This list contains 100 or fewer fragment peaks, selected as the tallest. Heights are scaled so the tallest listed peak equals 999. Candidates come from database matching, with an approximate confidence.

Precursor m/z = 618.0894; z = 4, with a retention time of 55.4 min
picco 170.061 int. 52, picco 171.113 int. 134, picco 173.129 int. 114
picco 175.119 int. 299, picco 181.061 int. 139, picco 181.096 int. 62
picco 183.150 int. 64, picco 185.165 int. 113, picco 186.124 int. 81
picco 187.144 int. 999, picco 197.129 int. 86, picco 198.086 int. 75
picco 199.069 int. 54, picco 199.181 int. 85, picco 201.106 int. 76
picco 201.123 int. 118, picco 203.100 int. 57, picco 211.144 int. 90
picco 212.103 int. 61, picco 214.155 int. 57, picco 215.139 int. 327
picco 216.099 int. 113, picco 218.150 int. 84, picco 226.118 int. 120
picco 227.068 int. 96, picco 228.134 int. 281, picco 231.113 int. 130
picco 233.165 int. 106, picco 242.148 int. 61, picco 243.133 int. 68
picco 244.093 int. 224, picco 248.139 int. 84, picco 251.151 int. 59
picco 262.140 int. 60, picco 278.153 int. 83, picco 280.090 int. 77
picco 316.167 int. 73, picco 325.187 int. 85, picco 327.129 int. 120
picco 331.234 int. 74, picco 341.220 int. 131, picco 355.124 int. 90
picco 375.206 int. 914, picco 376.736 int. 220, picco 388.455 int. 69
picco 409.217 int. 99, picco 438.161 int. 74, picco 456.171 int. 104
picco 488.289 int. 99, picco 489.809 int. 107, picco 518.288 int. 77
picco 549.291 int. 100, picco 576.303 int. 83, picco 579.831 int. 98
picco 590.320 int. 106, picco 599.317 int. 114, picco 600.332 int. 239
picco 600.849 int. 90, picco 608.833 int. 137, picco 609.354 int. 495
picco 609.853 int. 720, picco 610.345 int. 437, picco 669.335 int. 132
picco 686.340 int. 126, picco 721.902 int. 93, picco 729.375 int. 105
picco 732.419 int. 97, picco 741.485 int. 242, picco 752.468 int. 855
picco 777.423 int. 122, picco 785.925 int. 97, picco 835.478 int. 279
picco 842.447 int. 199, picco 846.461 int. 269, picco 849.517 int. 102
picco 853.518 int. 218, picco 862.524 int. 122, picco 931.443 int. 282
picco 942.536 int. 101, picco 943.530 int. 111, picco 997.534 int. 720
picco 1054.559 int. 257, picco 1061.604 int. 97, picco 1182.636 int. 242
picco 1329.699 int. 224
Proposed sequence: TLQDQTLVQIFK[Carbamidomethyl]PLTHSLSDK 70%
Fragment annotation: y2+ 262.140 | y5+ 549.291 | y6+ 686.340 | y9+ 997.534 | y10+ 1182.636 | y11+ 1329.699 | y12++ 721.902 | y13++ 785.925 | y14++ 835.478 | y16++ 942.536 | b2+ 215.139 | y13-NH3++ 777.423 | b2-H2O+ 197.129 | b3-H2O+ 325.187 | a2+ 187.144 | int LVQ 341.220 | int VQIF 488.289

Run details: Sample: Homo sapiens. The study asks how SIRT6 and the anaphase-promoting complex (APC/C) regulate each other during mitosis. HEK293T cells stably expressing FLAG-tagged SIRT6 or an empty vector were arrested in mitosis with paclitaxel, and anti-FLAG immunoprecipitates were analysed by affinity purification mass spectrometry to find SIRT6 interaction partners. Conditions of this sample: strain: HEK293T; material: cells; treatment: paclitaxel (mitotic arrest); time: mitosis; medium: DMEM with 10% fetal bovine serum; extract: anti-FLAG immunoprecipitation, in-gel digest. The proteins were cleaved with trypsin. Tandem mass spectra were obtained on Q Exactive HF by means of HCD fragmentation.